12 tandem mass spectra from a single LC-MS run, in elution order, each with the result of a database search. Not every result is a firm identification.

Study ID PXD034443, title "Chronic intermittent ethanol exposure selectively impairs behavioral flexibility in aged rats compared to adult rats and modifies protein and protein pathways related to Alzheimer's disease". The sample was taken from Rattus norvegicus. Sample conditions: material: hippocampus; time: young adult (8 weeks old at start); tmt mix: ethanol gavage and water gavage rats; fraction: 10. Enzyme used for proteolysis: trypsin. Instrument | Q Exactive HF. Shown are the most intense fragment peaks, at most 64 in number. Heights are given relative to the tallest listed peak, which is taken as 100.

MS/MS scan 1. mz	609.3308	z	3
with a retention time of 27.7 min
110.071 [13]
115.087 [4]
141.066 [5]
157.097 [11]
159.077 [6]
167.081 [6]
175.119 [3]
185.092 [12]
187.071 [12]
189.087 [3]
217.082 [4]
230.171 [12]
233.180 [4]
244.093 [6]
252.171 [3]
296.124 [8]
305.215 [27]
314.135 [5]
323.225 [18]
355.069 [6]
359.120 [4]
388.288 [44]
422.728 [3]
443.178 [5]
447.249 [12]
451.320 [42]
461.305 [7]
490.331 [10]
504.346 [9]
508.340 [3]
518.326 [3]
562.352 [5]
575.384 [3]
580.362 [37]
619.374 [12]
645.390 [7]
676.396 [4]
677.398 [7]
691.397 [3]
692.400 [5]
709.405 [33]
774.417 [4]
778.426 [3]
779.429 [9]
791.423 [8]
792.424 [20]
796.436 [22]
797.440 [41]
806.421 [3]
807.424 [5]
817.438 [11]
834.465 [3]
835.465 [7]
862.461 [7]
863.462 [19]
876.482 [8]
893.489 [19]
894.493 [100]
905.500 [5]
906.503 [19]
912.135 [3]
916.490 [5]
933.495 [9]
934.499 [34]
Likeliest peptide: K[+304.2071]GEGDAAPSEEK[+304.2071] 95%
Calculated mass: 1824.9715 Da; Precursor error: -0.5 ppm; Explained intensity: 37%; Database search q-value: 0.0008; Neutral mass: 1824.971 Da
Fragment annotation: 451.320 [y1] | 580.362 [y2] | 709.405 [y3] | 305.215 [whole tag] | 796.436 [y4] | 893.489 [y5] | 619.374 [b3] | 447.249 [y5²⁺] | 490.331 [b2] | 933.495 [b7] | 791.423 [b5] | 296.124 [int PSE-H2O] | 862.461 [b6] | 244.093 [int GEG] | 562.352 [y2-H2O] | 905.500 [a7] | 443.178 [int PSEE] | 314.135 [int PSE] | 359.120 [int GEGD] | 676.396 [b4] | 691.397 [y3-H2O] | 834.465 [a6] | 422.728 [b6-H2O²⁺] | 778.426 [y4-H2O]

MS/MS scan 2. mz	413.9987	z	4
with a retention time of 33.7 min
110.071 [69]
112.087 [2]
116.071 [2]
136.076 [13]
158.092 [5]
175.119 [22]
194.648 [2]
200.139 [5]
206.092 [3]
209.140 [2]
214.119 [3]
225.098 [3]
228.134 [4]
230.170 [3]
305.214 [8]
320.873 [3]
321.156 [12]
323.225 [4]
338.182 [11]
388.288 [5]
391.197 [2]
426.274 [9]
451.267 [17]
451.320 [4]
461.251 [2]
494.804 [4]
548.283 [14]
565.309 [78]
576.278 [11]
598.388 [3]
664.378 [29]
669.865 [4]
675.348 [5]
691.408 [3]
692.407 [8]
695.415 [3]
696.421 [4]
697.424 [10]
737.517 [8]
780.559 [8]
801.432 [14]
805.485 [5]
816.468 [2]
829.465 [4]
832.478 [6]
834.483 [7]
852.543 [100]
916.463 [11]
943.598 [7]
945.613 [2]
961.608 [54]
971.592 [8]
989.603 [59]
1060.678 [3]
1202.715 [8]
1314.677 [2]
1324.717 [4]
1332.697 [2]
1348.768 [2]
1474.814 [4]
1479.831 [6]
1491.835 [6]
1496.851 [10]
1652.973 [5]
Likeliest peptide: [+304.2071]-K[+304.2071]N[+0.9840]HVNLYR 99%
Calculated mass: 1651.9655 Da; Precursor error: +0.1 ppm; Explained intensity: 76%; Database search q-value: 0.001; Neutral mass: 1651.966 Da
Fragment annotation: 852.543 [b2] | 565.309 [y4] | 110.071 [imm. H] | 989.603 [b3] | 961.608 [a3] | 664.378 [y5] | 175.119 [y1] | 451.267 [y3] | 548.283 [y4-NH3] | 801.432 [y6] | 136.076 [imm. Y] | 321.156 [y2-NH3] | 338.182 [y2] | 916.463 [y7] | 737.517 [b1] | 1202.715 [b5] | 971.592 [b3-H2O] | 305.214 [whole tag] | 200.139 [int NL-CO] | 158.092 [y1-NH3] | 1652.973 [parent] | 228.134 [int NL] | 214.119 [int VN] | 112.087 [imm. R-NH3] | 391.197 [int NLY]

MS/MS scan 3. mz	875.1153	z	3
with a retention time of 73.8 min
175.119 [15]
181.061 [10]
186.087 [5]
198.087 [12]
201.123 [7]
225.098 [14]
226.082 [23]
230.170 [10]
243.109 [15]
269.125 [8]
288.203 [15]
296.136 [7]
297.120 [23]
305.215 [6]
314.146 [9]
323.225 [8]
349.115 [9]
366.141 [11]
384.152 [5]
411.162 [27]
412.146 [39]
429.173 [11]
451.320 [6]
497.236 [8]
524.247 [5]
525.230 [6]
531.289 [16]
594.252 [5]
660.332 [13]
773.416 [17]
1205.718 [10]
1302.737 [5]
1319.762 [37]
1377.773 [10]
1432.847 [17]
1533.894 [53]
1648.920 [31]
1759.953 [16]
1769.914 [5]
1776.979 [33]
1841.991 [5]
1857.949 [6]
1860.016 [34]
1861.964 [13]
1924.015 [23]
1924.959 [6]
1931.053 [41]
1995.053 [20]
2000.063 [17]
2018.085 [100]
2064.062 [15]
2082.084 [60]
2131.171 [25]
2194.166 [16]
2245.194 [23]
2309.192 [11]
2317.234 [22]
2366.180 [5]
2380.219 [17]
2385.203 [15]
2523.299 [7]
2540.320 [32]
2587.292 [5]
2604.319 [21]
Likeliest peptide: QNADISAM[+15.9949]QDTINK[+304.2071]LENELR 99%
Calculated mass: 2622.3244 Da; Precursor error: -0.1 ppm; Explained intensity: 73%; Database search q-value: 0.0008; Neutral mass: 2622.324 Da
Fragment annotation: 2018.085 [y15-CH4SO] | 2082.084 [y15] | 1533.894 [y10] | 1931.053 [y14-CH4SO] | 412.146 [b4-NH3] | 1319.762 [y8] | 1860.016 [y13-CH4SO] | 1776.979 [y12] | 1648.920 [y11] | 411.162 [b4-H2O] | 2131.171 [y16-CH4SO] | 1924.015 [y13] | 226.082 [b2-NH3] | 297.120 [b3-NH3] | 2317.234 [y18-CH4SO] | 1995.053 [y14] | 773.416 [y6] | 1432.847 [y9] | 1759.953 [y12-NH3] | 531.289 [y4] | 288.203 [y2] | 2064.062 [y15-H2O] | 175.119 [y1] | 243.109 [b2] | 225.098 [b2-H2O] | 660.332 [y5] | 429.173 [b4] | 1205.718 [y7] | 314.146 [b3] | 296.136 [b3-H2O] | 201.123 [int IS] | 305.215 [whole tag] | 525.230 [b5-NH3] | 186.087 [int NA] | 1302.737 [y8-NH3] | 524.247 [b5-H2O]

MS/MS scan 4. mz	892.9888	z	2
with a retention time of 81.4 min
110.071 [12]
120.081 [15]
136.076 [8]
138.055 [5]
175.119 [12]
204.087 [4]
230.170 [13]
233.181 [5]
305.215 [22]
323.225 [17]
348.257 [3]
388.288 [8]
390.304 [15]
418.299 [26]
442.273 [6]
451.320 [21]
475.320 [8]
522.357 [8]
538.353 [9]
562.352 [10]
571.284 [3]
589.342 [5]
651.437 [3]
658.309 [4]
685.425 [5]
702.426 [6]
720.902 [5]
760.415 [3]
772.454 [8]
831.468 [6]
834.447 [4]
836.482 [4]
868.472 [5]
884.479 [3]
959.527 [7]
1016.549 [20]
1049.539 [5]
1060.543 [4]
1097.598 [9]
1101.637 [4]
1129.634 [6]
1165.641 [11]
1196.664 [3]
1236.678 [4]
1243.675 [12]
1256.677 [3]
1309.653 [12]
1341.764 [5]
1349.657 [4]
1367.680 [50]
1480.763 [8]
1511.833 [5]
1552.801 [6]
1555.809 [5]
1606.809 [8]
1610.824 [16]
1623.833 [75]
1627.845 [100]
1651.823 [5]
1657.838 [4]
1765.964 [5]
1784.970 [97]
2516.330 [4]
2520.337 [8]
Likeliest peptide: [+304.2071]-IGPYTNFVNIGER as its M+1 isotope 95%
Calculated mass: 1782.9589 Da; Explained intensity: 19%; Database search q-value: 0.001; Neutral mass: 1783.963 Da (M+1 peak)
Fragment annotation: 418.299 [b1] | 305.215 [whole tag] | 120.081 [imm. F] | 390.304 [a1] | 1309.653 [y11] | 175.119 [y1] | 1097.598 [b7] | 136.076 [imm. Y] | 475.320 [b2] | 1049.539 [y9] | 1349.657 [y12-NH3] | 836.482 [b5] | 834.447 [y7] | 1196.664 [b8] | 571.284 [y5-NH3]

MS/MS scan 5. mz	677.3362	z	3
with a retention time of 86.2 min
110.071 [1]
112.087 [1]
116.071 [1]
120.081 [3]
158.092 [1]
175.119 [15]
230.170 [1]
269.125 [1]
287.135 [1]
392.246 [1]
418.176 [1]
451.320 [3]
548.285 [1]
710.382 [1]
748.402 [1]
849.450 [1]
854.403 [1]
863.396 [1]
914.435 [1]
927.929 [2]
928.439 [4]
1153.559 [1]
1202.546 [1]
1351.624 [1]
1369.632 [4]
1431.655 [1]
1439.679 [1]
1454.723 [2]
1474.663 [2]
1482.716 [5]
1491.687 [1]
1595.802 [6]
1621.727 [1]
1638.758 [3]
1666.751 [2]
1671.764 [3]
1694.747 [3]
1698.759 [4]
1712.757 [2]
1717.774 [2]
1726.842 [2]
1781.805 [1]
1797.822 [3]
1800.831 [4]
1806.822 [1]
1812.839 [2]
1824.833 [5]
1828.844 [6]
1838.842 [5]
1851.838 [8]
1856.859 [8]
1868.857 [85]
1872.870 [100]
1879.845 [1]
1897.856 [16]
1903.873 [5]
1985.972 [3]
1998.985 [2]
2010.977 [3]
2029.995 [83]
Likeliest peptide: unknown
Neutral mass: 2028.987 Da

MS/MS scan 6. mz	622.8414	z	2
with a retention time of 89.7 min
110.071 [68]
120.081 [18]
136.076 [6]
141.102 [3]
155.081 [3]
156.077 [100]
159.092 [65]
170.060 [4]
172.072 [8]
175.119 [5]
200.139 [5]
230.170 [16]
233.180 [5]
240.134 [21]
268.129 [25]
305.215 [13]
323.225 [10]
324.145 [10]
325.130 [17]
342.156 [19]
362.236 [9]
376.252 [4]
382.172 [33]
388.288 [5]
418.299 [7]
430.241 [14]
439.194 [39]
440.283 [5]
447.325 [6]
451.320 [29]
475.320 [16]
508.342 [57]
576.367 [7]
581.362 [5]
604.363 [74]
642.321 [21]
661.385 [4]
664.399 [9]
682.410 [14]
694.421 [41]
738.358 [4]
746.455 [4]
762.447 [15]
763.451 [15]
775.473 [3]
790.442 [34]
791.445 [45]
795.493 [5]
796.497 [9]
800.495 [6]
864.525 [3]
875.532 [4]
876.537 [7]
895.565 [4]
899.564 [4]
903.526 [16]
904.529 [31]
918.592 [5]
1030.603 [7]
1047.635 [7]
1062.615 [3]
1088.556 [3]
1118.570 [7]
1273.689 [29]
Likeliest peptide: [+304.2071]-GIEWLWH 98%
Calculated mass: 1243.6674 Da; Precursor error: +0.7 ppm; Explained intensity: 42%; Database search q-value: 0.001; Neutral mass: 1243.668 Da
Fragment annotation: 156.077 [y1] | 604.363 [b3] | 110.071 [imm. H] | 159.092 [imm. W] | 790.442 [b4] | 342.156 [y2] | 475.320 [b2] | 903.526 [b5] | 762.447 [a4] | 305.215 [whole tag] | 324.145 [y2-H2O] | 362.236 [b1] | 576.367 [a3] | 447.325 [a2] | 875.532 [a5]

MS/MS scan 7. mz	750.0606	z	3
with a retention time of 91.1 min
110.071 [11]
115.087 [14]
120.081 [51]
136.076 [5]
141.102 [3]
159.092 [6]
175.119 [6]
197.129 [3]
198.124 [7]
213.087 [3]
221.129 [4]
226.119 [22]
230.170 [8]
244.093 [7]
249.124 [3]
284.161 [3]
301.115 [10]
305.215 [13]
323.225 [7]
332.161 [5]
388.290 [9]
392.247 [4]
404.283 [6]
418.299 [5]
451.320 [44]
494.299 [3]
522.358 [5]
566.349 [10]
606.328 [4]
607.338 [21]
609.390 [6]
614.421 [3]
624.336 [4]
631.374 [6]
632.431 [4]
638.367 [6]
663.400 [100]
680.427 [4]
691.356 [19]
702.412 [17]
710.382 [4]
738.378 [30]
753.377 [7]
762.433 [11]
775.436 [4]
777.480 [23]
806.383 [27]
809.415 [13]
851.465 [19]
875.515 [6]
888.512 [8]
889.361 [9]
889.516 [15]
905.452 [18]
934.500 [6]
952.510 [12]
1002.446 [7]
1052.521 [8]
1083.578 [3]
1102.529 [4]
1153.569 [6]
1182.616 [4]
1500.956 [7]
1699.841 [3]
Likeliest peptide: DQGLTEEDIVFLPQPDK[+304.2071] 75%
Neutral mass: 2247.160 Da
Fragment annotation: 663.400 [y3] | 120.081 [imm. F] | 451.320 [y1] | 305.215 [whole tag] | 301.115 [b3] | 566.349 [y2] | 888.512 [y5] | 244.093 [b2]

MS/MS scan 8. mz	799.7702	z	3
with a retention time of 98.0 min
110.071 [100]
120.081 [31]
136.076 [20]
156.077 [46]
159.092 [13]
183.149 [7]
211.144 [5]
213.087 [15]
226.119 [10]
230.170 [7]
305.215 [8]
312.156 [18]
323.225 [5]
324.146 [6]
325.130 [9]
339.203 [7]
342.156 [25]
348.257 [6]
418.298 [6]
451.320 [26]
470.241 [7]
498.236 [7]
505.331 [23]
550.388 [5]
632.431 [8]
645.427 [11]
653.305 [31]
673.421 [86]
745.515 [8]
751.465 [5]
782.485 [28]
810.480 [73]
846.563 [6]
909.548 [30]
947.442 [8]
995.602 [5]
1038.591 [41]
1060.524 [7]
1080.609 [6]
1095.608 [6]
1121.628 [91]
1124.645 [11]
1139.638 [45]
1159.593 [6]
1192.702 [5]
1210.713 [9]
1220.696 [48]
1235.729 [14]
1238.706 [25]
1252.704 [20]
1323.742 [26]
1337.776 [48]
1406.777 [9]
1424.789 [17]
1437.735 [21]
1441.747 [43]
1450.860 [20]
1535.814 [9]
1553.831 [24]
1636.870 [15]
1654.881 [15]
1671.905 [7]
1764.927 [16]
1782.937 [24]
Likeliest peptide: [+304.2071]-TVPAHVETVVLFFPDVWH 99%
Calculated mass: 2396.2853 Da; Precursor error: +1.4 ppm; Explained intensity: 60%; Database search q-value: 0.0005; Neutral mass: 2396.289 Da
Fragment annotation: 110.071 [imm. H] | 673.421 [b4] | 810.480 [b5] | 1220.696 [b9-H2O] | 1337.776 [b10] | 156.077 [y1] | 1139.638 [b8] | 1038.591 [b7] | 653.305 [y5] | 120.081 [imm. F] | 909.548 [b6] | 782.485 [a5] | 342.156 [y2] | 1238.706 [b9] | 505.331 [b2] | 1450.860 [b11] | 312.156 [int PDV] | 213.087 [int PD] | 159.092 [imm. W] | 645.427 [a4] | 1210.713 [a9] | 305.215 [whole tag] | 947.442 [y7] | 1060.524 [y8] | 498.236 [int PDVW] | 324.146 [y2-H2O] | 1159.593 [y9]

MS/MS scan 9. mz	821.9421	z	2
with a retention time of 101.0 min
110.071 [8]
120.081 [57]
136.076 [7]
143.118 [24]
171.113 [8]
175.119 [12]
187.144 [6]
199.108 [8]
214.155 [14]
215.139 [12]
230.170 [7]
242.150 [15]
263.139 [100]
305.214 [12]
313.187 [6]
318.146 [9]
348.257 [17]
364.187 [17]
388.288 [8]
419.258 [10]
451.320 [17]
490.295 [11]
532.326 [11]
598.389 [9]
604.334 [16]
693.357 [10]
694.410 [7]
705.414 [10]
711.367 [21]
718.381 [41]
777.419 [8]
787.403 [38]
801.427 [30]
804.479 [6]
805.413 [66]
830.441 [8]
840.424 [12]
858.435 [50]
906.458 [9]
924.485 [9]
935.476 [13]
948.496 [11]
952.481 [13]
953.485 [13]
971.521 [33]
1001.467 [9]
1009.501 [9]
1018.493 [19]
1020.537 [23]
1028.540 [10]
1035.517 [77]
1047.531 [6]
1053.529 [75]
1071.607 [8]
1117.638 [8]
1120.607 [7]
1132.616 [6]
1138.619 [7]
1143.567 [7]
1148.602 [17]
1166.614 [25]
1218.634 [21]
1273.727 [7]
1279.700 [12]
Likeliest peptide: [+304.2071]-NANNSFTIITPF 99%
Calculated mass: 1641.8687 Da; Precursor error: +0.6 ppm; Explained intensity: 56%; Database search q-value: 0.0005; Neutral mass: 1641.870 Da
Fragment annotation: 263.139 [y2] | 1035.517 [b7-H2O] | 1053.529 [b7] | 805.413 [b5] | 120.081 [imm. F] | 718.381 [b4] | 787.403 [b5-H2O] | 1166.614 [b8] | 364.187 [y3] | 1148.602 [b8-H2O] | 604.334 [b3] | 953.485 [b6 isotope] | 952.481 [b6] | 1279.700 [b9] | 305.214 [whole tag] | 215.139 [int TI] | 490.295 [b2] | 419.258 [b1] | 924.485 [a6] | 199.108 [int TP] | 171.113 [int TP-CO] | 777.419 [a5] | 1138.619 [a8] | 187.144 [int TI-CO]

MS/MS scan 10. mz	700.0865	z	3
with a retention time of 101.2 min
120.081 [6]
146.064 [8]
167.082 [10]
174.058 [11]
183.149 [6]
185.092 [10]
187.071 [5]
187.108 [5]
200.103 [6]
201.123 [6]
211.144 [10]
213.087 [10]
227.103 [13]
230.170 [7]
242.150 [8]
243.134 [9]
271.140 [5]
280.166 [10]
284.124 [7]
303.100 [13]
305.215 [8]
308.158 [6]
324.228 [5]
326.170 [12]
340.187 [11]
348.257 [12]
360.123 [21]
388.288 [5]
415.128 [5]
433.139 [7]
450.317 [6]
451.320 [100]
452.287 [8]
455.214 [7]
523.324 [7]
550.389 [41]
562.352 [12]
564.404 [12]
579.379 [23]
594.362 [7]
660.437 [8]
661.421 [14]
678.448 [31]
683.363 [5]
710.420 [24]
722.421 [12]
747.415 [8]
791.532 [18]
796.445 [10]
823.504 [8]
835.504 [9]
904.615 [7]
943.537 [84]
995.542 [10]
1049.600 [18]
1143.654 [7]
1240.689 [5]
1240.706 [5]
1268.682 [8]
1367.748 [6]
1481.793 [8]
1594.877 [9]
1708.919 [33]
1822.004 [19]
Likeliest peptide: ETLEPLIQAAQLLQVK[+304.2071] 99%
Calculated mass: 2097.2370 Da; Precursor error: +0.3 ppm; Explained intensity: 38%; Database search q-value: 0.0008; Neutral mass: 2097.238 Da
Fragment annotation: 451.320 [y1] | 550.389 [y2] | 678.448 [y3] | 791.532 [y4] | 661.421 [y3-NH3] | 326.170 [b3-H2O] | 340.187 [int LEP] | 796.445 [b7] | 213.087 [b2-H2O] | 995.542 [b9] | 452.287 [int PLIQ] | 305.215 [whole tag] | 660.437 [y3-H2O] | 455.214 [b4-H2O] | 523.324 [int PLIQA] | 904.615 [y5] | 594.362 [int PLIQAA] | 324.228 [int PLI] | 271.140 [int QAA] | 683.363 [b6]

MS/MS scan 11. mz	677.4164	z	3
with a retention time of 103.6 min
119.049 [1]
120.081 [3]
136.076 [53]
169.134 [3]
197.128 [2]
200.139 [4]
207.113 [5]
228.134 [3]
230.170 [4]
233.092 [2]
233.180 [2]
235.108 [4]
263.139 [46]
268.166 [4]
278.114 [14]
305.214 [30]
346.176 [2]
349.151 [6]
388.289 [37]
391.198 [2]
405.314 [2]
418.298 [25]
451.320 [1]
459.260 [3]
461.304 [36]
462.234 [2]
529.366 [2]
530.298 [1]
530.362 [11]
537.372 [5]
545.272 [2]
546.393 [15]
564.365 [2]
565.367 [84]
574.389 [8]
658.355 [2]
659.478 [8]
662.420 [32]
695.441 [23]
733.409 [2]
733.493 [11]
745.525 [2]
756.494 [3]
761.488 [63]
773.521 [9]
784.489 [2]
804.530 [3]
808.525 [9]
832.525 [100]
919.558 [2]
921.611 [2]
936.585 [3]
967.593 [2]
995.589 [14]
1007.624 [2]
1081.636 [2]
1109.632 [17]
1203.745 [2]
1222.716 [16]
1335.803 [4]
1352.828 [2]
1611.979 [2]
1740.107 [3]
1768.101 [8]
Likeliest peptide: [+304.2071]-LFPVAYNLIK[+304.2071]PF 99%
Calculated mass: 2029.2262 Da; Precursor error: +0.6 ppm; Explained intensity: 89%; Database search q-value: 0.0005; Neutral mass: 2029.227 Da
Fragment annotation: 832.525 [b5] | 565.367 [b2] | 761.488 [b4] | 136.076 [imm. Y] | 263.139 [y2] | 461.304 [y5²⁺] | 662.420 [b3] | 305.214 [whole tag] | 418.298 [b1] | 695.441 [y3] | 1109.632 [b7] | 1222.716 [b8] | 546.393 [int IK[+304.2071]] | 995.589 [b6] | 278.114 [int YN] | 530.362 [int K[+304.2071]P] | 733.493 [a4] | 773.521 [int NLIK[+304.2071]] | 808.525 [y4] | 1768.101 [b10] | 659.478 [int LIK[+304.2071]] | 349.151 [int AYN] | 207.113 [int AY-CO] | 537.372 [a2] | 200.139 [int NL-CO] | 235.108 [int AY] | 1335.803 [b9] | 268.166 [int PVA] | 804.530 [a5] | 1740.107 [a10] | 228.134 [int NL] | 169.134 [int PV-CO] | 120.081 [imm. F] | 967.593 [a6] | 545.272 [int PVAYN] | 391.198 [int YNL] | 197.128 [int PV] | 658.355 [int PVAYNL] | 921.611 [y5] | 1081.636 [a7] | 462.234 [int AYNL]

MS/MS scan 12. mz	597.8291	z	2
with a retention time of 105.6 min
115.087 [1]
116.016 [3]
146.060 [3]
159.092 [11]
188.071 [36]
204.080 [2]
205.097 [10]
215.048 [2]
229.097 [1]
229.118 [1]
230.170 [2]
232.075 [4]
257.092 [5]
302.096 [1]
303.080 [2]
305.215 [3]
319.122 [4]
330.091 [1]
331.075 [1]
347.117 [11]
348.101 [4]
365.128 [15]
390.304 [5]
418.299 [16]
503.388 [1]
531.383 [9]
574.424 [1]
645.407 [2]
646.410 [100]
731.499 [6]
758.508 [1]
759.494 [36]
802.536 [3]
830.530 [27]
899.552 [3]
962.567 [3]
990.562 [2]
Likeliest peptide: [+304.2071]-LLDIAC[+57.0215]W 99%
Calculated mass: 1193.6439 Da; Precursor error: -0.2 ppm; Explained intensity: 78%; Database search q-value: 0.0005; Neutral mass: 1193.644 Da
Fragment annotation: 646.410 [b3] | 759.494 [b4] | 830.530 [b5] | 418.299 [b1] | 365.128 [y2] | 159.092 [imm. W] | 347.117 [y2-H2O] | 205.097 [y1] | 531.383 [b2] | 731.499 [a4] | 390.304 [a1] | 232.075 [int AC[+57.0215]] | 305.215 [whole tag] | 962.567 [a6] | 802.536 [a5] | 990.562 [b6] | 204.080 [int AC[+57.0215]-CO] | 229.118 [int LD] | 503.388 [a2]